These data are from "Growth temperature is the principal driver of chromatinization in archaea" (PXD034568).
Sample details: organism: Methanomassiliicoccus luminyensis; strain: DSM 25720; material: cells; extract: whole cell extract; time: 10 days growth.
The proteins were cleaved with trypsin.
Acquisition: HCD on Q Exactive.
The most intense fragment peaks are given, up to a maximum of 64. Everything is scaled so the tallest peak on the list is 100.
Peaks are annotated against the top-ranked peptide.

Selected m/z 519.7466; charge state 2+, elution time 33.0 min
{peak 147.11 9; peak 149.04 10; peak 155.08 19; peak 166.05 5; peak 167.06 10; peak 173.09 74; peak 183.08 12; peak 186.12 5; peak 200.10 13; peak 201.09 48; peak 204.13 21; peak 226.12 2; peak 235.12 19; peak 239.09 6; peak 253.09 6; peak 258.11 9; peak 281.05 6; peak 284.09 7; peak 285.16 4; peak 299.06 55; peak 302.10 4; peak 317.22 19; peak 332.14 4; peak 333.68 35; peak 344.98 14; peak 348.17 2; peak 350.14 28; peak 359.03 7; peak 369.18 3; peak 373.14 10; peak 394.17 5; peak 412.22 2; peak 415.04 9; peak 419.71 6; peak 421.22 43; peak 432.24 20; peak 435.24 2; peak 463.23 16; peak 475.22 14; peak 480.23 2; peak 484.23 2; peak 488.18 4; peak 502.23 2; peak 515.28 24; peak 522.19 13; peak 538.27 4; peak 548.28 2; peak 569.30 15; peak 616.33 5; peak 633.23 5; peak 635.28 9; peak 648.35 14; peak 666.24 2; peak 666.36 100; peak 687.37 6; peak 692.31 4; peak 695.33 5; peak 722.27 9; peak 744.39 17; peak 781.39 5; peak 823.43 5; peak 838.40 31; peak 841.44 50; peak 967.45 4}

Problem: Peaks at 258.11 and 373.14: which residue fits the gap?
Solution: The residue mass of aspartate (D) is 115.03, which matches the gap of 115.03.

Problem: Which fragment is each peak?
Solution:
147.11  y1 +K
204.13  y2 +G
317.22  y3 +I
432.24  y4 +D
569.30  y5 +H
285.16  y5(2+)
666.36  y6 +P
333.68  y6(2+)
781.39  y7 +D
838.40  y8 +G
419.71  y8(2+)
967.45  y9 +E
484.23  y9(2+)
201.09  b2 +AE
258.11  b3 +G
373.14  b4 +D
722.27  b7 +PHD
186.12  y2-H2O
648.35  y6-H2O
475.22  y9-H2O(2+)
183.08  b2-H2O
173.09  a2
235.12  internal PH
253.09  internal HD
284.09  internal EGD-H2O
302.10  internal EGD
350.14  internal DPH
463.23  internal PHDI

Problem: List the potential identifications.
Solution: AEGDPHDIGK
Conf.: 99%

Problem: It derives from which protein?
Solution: Methanol methyltransferase corrinoid protein (MMALV_09460, M9SJI6, Methanomethylophilus alvi), residues 130 to 139 (not unique: other genes encoding it, 6).

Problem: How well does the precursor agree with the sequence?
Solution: The error is +0.8 ppm relative to the theoretical m/z of 519.7462.